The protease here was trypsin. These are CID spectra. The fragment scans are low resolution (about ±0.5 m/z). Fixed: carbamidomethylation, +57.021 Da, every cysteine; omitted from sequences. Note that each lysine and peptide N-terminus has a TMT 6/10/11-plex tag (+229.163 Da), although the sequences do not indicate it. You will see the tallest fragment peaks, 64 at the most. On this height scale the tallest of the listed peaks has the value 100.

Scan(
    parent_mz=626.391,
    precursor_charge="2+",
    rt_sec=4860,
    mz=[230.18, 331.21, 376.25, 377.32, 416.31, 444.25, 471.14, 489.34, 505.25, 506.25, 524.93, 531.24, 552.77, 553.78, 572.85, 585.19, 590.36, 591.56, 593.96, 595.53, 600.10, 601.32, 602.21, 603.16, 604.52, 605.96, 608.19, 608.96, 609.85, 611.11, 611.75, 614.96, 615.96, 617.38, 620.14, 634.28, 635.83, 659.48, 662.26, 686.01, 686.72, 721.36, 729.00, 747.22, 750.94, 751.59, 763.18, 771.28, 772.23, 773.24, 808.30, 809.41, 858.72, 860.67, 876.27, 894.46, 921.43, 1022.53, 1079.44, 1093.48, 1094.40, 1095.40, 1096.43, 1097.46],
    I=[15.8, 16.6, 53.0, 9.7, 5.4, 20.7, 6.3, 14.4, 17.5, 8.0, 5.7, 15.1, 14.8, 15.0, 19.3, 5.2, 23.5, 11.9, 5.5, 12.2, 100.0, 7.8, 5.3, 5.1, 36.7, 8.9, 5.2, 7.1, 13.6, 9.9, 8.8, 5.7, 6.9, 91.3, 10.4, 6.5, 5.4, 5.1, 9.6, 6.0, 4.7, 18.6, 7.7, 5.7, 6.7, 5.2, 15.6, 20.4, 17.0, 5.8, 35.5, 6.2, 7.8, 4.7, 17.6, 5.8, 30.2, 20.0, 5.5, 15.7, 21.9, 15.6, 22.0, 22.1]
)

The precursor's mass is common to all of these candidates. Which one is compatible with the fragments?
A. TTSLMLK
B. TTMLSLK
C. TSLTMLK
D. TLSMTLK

D, peptide TLSMTLK. Match counts for b and y ions: 7 for A, 6 for B, 9 for C and 12 for D.

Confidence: 0.99
Fragment matches: 376.25 is y1, 489.34 is y2, 590.36 is y3, 721.36 is y4, 808.30 is y5, 921.43 is y6, 331.21 is b1, 444.25 is b2, 531.24 is b3, 662.26 is b4, 763.18 is b5, 876.27 is b6, 471.14 is y2-H2O, 416.31 is a2, 634.28 is a4, 617.38 is precursor-H2O(2+), 377.32 is y1 iso1, 591.56 is y3 iso1, 809.41 is y5 iso1